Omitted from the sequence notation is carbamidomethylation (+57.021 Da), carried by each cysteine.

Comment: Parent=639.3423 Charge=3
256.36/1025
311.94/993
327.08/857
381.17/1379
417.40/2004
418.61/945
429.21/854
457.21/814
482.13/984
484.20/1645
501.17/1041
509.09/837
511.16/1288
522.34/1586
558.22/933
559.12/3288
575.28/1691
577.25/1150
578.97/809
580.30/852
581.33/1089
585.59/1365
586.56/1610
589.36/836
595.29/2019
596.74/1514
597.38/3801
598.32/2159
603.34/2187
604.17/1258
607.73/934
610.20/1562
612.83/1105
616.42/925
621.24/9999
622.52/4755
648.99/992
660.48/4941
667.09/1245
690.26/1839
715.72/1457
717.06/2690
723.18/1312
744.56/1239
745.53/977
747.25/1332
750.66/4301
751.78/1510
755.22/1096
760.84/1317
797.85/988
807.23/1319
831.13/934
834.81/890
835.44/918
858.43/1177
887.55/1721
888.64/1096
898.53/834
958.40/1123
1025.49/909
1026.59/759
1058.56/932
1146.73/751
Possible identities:
1) AALDLIFQEGLDNVIER, confident, 99%
Modified residues: none; Chemical formula: C85H138N22O28; Calculated monoisotopic mass: 1915.0051 Da; Precursor error: -0.0 ppm; Intensity explained: 29%; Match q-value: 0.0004; Organism: Ceratopteris richardii; Stretches of unproven order: D4-L5, Q8-G10, D12-V14, E16-R17
Fragment assignments:
* 660.48 = y11^2
* 750.66 = b14^2
* 597.38 = b6
* 717.06 = y12^2
* 417.40 = y3
* 887.55 = y15^2
* 484.20 = b5
* 586.56 = b11^2
* 807.23 = b15^2
* 744.56 = b7
* 858.43 = y7
* 256.36 = b3
* 831.13 = y14^2
* 1058.56 = b10

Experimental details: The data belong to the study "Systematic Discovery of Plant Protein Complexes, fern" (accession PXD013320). The sample material stems from Ceratopteris richardii. Sample conditions: run type: fraction series; material: frond extract; extract: native extract, size exclusion chromatography. The proteins were cleaved with trypsin. Spectra from Orbitrap Fusion. Fragment tolerance: 0.5 m/z.